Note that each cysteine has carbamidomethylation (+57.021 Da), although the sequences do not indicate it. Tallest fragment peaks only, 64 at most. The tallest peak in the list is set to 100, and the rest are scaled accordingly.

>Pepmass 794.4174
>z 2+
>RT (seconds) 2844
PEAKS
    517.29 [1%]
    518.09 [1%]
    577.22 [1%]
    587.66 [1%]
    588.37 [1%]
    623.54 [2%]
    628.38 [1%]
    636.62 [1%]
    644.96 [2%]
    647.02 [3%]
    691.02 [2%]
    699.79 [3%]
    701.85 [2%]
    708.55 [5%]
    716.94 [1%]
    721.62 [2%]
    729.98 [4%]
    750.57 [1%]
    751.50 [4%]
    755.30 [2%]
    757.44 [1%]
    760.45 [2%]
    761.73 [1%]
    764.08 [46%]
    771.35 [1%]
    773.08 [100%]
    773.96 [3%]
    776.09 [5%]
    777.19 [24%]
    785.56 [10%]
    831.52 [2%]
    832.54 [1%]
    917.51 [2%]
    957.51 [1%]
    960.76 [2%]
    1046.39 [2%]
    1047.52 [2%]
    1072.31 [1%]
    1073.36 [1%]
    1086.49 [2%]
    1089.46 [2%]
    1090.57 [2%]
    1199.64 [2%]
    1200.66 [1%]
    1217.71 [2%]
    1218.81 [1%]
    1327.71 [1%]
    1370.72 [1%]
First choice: EGIAKEEAEELK[Carbamyl]AK (prob. 35%)
Marked peaks: 831.52 = y7, 644.96 = y11++, 729.98 = y13++, 1086.49 = b10, 785.56 = precursor-H2O++, 832.54 = y7 M+1

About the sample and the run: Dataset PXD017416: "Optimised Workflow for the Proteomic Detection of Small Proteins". The sample comes from Bacillus subtilis subsp. subtilis str. 168. Sample conditions: strain: 168 trp+; material: cells; extract: Lys-C digest; method: LTQ Orbitrap Elite, CID. Spectra were acquired by CID fragmentation. MS2 resolution: low (0.5 m/z tolerance).